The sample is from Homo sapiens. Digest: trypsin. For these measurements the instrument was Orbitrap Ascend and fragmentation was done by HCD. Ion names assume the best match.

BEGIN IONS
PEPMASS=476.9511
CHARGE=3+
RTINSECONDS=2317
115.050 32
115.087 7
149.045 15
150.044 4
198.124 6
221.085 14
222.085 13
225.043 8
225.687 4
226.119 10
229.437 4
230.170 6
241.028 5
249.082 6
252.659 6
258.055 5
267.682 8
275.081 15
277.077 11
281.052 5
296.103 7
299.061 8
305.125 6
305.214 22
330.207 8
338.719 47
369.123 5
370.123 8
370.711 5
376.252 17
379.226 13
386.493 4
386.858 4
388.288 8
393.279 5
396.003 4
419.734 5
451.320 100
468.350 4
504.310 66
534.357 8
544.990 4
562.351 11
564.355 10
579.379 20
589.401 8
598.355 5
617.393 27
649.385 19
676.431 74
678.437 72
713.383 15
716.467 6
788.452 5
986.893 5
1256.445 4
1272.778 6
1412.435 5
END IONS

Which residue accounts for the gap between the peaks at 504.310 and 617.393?
Measured gap 113.083 versus residue mass 113.084: a match to leucine or isoleucine (L/I).

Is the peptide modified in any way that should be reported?
Yes. The peptide carries the following: a TMTpro tag on the N-terminus, oxidation on M6 and a TMTpro tag on K7.

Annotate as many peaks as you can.
451.320 y1 +K[TMTpro]
598.355 y2 +M[Oxidation]
713.383 y3 +D
376.252 b1 +[TMTpro]-A
504.310 b2 +Q
617.393 b3 +L
716.467 b4 +V
534.357 y2-64
649.385 y3-64
589.401 a3
305.214 tag ion

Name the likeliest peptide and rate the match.
[TMTpro]-AQLVDM[Oxidation]K[TMTpro] - high, 99%